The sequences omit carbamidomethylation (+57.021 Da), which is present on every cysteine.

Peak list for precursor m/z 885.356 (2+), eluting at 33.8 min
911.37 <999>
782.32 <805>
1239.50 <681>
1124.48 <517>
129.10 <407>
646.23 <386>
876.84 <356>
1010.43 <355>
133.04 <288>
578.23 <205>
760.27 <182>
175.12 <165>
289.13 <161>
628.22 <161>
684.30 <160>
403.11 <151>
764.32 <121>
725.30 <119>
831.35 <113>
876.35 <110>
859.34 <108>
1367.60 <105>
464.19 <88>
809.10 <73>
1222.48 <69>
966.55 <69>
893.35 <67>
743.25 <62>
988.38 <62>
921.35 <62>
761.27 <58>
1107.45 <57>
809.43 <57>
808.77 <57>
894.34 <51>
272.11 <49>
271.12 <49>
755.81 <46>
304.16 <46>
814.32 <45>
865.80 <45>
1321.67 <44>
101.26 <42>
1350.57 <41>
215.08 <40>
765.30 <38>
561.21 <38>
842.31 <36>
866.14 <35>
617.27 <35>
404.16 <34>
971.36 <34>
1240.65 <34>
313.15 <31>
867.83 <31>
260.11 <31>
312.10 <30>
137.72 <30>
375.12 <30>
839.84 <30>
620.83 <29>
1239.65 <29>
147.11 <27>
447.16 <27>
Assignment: no reliable match

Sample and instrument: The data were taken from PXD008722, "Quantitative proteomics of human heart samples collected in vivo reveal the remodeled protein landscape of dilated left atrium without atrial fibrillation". Material from Homo sapiens was analysed. Conditions of this sample: material: right atrium biopsy; clinical group: mitral valve regurgitation; fraction: 4. Protease used: trypsin. The fragmentation method was HCD, and the measurements were made on Q Exactive.